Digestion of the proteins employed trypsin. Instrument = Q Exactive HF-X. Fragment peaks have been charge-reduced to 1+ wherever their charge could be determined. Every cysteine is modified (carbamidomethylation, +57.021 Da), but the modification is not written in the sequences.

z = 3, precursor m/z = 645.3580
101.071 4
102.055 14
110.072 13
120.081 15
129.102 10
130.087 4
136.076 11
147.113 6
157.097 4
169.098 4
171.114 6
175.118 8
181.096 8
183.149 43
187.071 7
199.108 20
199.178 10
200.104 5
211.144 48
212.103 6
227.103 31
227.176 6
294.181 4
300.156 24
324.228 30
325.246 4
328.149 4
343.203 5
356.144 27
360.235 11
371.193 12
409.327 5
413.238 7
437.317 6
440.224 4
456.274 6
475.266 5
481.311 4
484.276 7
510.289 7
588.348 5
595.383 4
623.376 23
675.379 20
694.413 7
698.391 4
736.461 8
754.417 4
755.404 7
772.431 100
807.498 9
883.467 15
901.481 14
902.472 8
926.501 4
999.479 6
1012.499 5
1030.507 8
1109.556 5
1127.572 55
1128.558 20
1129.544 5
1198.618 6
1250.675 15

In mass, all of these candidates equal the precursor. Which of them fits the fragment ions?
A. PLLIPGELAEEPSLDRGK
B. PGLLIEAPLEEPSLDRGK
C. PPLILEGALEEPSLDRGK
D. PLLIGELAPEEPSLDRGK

PLLIGELAPEEPSLDRGK (D). Matches (b and y ions) = 11 for A, 10 for B, 8 for C and 16 for D.

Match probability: 99%
Labelled peaks: immonium E at 102.055 | y1-H2O at 129.102 | y1-NH3 at 130.087 | y1 at 147.113 | AP internal at 169.098 | IG internal at 171.114 | a2 at 183.149 | GE internal at 187.071 | PE-CO internal at 199.108 | b2 at 211.144 | PE internal at 227.103 | LL internal at 227.176 | IGE internal at 300.156 | b3 at 324.228 | PEE internal at 356.144 | y3 at 360.235 | GELA internal at 371.193 | LIGE internal at 413.238 | b4 at 437.317 | y4 at 475.266 | y5 at 588.348 | a6 at 595.383 | b6 at 623.376 | y6 at 675.379 | b7 at 736.461 | y7-H2O at 754.417 | y7-NH3 at 755.404 | y7 at 772.431 | b8 at 807.498 | y8-H2O at 883.467 | y8 at 901.481 | y9-H2O at 1012.499 | y9 at 1030.507 | y10-H2O at 1109.556 | y10 at 1127.572 | y11 at 1198.618